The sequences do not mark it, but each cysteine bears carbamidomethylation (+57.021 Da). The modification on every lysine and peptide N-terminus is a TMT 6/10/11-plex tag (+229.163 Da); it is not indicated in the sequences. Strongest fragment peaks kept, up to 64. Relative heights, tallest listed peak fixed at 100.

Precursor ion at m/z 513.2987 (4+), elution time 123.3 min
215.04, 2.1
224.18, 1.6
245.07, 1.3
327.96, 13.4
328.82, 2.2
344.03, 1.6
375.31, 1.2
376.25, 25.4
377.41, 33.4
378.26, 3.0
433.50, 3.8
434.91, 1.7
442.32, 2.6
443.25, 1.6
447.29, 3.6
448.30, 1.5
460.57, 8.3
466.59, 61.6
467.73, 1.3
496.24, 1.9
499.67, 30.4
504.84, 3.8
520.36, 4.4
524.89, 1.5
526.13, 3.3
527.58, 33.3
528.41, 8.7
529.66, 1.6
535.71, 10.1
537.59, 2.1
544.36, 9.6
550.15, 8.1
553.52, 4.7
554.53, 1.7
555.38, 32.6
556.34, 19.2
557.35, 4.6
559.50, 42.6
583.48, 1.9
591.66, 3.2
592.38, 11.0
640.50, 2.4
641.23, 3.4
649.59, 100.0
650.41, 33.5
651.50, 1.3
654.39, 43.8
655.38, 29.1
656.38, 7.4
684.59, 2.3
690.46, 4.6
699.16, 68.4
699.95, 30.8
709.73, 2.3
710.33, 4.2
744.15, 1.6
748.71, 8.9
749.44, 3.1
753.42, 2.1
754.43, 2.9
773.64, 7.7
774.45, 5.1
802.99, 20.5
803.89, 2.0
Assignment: VLLVVDEPHADWAK, 0.99
Mods: only the fixed ones | Chemical formula: C90[13C]8H154N20[15N]2O25 | Precursor mass error: -0.4 ppm | Matched intensity: 53% | Backbone bonds with an ion: 6 of 13 | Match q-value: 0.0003 | Protein's organism: Homo sapiens | Residues whose order the peaks leave open: V1-L2, D6-W12
Labelled peaks: 649.59 [y9++], 699.16 [y10++], 466.59 [y10+++], 654.39 [b4+], 527.58 [y7++ or a3+], 555.38 [b3+], 499.67 [b7++ or y11+++], 376.25 [y1+], 327.96 [b4++], 748.71 [y11++], 447.29 [y2+], 442.32 [b2+], 753.42 [b5+]

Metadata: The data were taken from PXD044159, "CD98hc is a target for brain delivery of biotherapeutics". Sample from Homo sapiens. The peptides result from digestion with trypsin. These are CID spectra acquired on Orbitrap Fusion. MS2 resolution: low (0.5 m/z tolerance).